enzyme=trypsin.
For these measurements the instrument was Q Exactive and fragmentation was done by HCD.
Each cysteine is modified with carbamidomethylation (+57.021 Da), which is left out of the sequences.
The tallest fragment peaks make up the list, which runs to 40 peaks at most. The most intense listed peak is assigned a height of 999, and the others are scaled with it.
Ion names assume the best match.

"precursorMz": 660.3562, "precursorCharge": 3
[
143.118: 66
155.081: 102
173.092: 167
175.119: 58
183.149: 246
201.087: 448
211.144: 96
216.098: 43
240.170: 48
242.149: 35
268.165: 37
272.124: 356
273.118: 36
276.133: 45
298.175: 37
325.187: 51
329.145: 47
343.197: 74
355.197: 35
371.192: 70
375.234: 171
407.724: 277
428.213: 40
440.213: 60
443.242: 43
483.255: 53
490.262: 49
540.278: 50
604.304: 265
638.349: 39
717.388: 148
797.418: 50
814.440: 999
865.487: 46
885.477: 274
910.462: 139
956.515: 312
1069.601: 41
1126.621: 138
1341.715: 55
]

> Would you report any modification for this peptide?
No, nothing to report.

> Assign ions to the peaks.
- internal GP, 155.08
- a(2), 173.09
- y(1), 175.12
- internal PI-28, 183.15
- b(2), 201.09
- internal PI, 211.14
- internal SQ, 216.10
- internal GLA, 242.15
- internal GPI, 268.17
- b(3), 272.12
- internal SQG, 273.12
- internal PIS, 298.18
- internal PIN, 325.19
- a(4), 343.20
- internal GPIS, 355.20
- b(4), 371.19
- y(3), 375.23
- y(7)^2+, 407.72
- b(5), 428.21
- internal PIND, 440.21
- y(8)^2+, 443.24
- internal PISQG, 483.26
- y(4), 490.26
- y(5), 604.30
- b(7), 638.35
- y(6), 717.39
- y(7)-17, 797.42
- y(7), 814.44
- y(8), 885.48
- b(10), 910.46
- y(9), 956.52
- y(10), 1069.60
- y(11), 1126.62
- y(13), 1341.72

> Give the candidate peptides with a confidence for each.
1) AEAVGPISQGLAAPINDLSR (confidence 0.99)

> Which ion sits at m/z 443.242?
The ion at m/z 443.242 is y(8)^2+, corresponding to the last 8 residues (APINDLSR), charge 2+.

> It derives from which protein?
Phosphate acetyltransferase (pta, F4LVK8, Tepidanaerobacter acetatoxydans), residues 290 to 309.

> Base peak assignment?
The signal at m/z 814.440 corresponds to y(7), namely the last 7 residues (PINDLSR), charge 1+.